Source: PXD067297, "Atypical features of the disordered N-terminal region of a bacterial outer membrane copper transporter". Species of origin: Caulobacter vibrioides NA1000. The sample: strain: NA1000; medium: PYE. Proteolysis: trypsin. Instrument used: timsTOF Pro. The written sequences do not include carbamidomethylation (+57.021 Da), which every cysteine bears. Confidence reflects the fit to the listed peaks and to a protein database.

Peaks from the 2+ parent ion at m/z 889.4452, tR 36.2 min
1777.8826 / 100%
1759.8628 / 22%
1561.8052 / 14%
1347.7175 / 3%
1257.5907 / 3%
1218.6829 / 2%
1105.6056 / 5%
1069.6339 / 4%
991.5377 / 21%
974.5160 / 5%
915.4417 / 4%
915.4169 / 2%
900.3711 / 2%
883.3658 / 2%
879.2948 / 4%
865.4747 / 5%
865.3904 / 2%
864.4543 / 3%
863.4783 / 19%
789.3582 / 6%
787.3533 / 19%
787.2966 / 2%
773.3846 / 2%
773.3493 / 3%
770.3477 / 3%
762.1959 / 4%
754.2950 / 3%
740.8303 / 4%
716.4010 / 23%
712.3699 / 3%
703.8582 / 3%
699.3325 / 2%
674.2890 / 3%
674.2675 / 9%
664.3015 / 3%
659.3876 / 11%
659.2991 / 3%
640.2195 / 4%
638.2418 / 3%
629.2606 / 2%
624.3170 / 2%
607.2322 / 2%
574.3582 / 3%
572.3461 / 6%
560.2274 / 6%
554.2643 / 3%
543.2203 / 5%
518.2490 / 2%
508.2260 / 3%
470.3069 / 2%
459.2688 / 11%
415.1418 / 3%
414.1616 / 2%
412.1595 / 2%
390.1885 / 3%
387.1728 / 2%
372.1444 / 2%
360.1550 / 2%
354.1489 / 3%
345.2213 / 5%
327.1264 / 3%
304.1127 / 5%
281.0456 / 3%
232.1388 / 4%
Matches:
* SQ(+0.98)SQQNIQFGSLNIGR, 98%
Bonds covered: 12 of 15 | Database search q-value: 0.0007 | Source protein: TonB dependent receptor (CCNA_03615, A0A0H3CDK2) | Position in protein: 224-239 | Species: Caulobacter vibrioides | Measured neutral mass: 1776.876 Da
Peaks accounted for: 232.14: y2 | 304.11: b3 | 345.22: y3 | 414.16: b4-H2O | 415.14: b4-NH3 | 459.27: y4 | 560.23: b5 | 572.35: y5 | 659.39: y6 | 674.27: b6 | 716.40: y7 | 787.35: b7 | 863.48: y8 | 915.42: b8 | 974.52: y9-NH3 | 991.54: y9 | 1218.68: y11 | 1561.81: y14 | 1777.88: prec